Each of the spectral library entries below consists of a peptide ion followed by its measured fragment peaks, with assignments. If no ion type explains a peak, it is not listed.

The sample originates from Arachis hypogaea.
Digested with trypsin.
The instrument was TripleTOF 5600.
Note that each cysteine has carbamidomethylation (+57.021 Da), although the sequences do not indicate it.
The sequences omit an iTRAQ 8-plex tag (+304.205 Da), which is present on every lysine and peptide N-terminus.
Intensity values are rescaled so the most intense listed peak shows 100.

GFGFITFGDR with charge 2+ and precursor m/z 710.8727
{1420.755, 100%} "parent+"
{175.116, 12%} "y1+"
{912.459, 8%} "y8+"
{362.230, 7%} "b1+"
{713.396, 4%} "b4+"
{566.331, 4%} "b3+"
{826.466, 3%} "b5+"
{1059.522, 3%} "y9+"
{595.278, 3%} "y5+"
{685.394, 3%} "a4+"
{330.138, 3%} "y3-NH3+"
{158.090, 2%} "y1-NH3+"
{509.312, 2%} "b2+"
{477.205, 2%} "y4-NH3+"
{481.304, 2%} "a2+"
{855.432, 2%} "y7+"
{578.263, 2%} "y5-NH3+"
{1246.628, 2%} "b9+"
{494.245, 2%} "y4+"
Confidence: 0.99

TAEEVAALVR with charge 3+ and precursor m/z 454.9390
{529.351, 100%} "y5+"
{735.381, 48%} "b4+"
{305.211, 33%} "intact tag"
{175.115, 28%} "y1+"
{606.335, 19%} "b3+"
{458.304, 18%} "y4+"
{477.292, 18%} "b2+"
{406.252, 18%} "b1+"
{628.408, 18%} "y6+"
{257.161, 17%} "y2-NH3+"
{242.149, 17%} "VAA internal"
{757.459, 12%} "y7+"
{370.248, 9%} "y3-NH3+"
{459.290, 9%} "b2-H2O+"
Confidence: 0.99

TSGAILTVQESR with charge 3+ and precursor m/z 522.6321
{621.353, 100%} "b4+"
{550.313, 68%} "b3+"
{719.366, 47%} "y6+"
{175.117, 36%} "y1+"
{262.150, 33%} "y2+"
{734.444, 33%} "b5+"
{158.092, 20%} "y1-NH3+"
{832.454, 19%} "y7+"
{519.255, 19%} "y4+"
{532.299, 19%} "b3-H2O+"
{245.124, 19%} "y2-NH3+"
{391.191, 13%} "y3+"
{493.292, 8%} "b2+"
Confidence: 0.99